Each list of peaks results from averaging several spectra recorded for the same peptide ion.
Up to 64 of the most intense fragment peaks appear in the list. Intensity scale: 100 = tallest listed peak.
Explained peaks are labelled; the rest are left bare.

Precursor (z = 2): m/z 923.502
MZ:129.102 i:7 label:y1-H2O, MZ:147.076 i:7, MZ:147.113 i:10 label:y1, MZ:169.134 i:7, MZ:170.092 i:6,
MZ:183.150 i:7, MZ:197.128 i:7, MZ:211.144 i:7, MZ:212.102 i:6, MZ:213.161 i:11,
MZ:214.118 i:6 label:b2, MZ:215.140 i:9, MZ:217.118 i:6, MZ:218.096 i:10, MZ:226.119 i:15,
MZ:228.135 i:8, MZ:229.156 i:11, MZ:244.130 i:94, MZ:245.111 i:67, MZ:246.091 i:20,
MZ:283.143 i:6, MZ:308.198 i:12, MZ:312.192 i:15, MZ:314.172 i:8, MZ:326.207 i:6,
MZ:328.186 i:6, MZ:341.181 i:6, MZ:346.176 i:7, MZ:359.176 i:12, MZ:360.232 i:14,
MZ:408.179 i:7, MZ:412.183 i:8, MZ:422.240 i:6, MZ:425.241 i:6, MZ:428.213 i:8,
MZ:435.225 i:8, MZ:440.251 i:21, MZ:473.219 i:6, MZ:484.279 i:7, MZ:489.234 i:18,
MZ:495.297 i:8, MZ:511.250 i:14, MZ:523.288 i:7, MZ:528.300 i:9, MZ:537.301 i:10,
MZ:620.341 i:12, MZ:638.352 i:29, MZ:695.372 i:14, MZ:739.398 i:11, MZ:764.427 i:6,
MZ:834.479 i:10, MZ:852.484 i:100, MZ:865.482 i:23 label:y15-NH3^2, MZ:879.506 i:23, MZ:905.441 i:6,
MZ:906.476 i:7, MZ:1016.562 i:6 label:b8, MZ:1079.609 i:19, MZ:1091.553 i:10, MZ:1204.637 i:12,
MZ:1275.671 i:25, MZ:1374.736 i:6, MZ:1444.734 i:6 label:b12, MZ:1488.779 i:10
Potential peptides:
1. VNRYWLAIQQGDAALK (90%)
Modified residues: none
Formula: C84H132N24O23
Calculated monoisotopic mass: 1844.9897 Da
Bonds covered: 4 of 15
Taxon: Escherichia coli
Residues whose order the peaks leave open: V1-N2, R3-I8, Q9-D12, A13-L15

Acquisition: Organism(s): Escherichia coli. These are HCD spectra.